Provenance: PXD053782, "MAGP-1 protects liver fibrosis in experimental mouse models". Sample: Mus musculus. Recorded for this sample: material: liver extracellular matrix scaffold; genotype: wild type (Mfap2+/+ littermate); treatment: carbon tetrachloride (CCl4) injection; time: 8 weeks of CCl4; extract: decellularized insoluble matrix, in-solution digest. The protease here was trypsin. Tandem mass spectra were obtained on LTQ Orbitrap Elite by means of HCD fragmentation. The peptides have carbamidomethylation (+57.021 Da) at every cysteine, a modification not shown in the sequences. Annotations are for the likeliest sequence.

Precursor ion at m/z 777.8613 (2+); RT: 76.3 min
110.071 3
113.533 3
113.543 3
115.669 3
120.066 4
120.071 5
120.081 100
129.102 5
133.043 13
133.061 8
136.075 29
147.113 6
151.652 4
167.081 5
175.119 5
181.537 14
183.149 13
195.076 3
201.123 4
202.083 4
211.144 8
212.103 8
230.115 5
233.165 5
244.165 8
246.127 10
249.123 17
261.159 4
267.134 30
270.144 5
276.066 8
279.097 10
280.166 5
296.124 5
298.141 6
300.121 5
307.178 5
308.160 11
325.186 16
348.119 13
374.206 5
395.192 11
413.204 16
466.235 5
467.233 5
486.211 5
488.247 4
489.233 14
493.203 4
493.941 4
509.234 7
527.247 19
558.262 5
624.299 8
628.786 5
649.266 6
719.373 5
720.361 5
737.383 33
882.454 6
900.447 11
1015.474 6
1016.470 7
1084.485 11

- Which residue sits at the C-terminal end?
  T, threonine.

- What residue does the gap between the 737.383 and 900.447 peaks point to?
  With a residue mass of 163.063, tyrosine (Y) matches the gap of 163.064.

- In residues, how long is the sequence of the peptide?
  13 residues.

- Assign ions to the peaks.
  immonium F 120.081, b7 737.383, y2 267.134, immonium Y 136.075, b5 527.247, y2-H2O 249.123, int. PLSD 413.204, b3 325.186, int. DPLY 489.233, immonium C(cam) 133.043, int. PL-CO 183.149, b4-NH3 395.192, b3-NH3 308.160, b8 900.447, int. YD 279.097, int. DC 276.066, b2 212.103, int. PL 211.144, b6 624.299, b5-H2O 509.234, b9 M+1 1016.470, b9 1015.474, int. PLYDC 649.266, b3-H2O 307.178, int. IF-CO 233.165, b7-NH3 720.361, int. SDP 300.121, int. PLY 374.206, b7-H2O 719.373, int. LS 201.123, int. IF 261.159, y1 120.066, b2-NH3 195.076

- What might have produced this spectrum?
  NPLSDPLYDCIFT - 99%

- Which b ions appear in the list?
  b2, b3, b5, b6, b7, b8 and b9.

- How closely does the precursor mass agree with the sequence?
  Using the theoretical m/z of 777.8609, one obtains an error of +0.5 ppm.

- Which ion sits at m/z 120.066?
  Assignment for m/z 120.066: y1, i.e. the last residue (T), charge 1+.

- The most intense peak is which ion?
  The peak at m/z 120.081 is the ion immonium F, which here means the immonium ion of phenylalanine.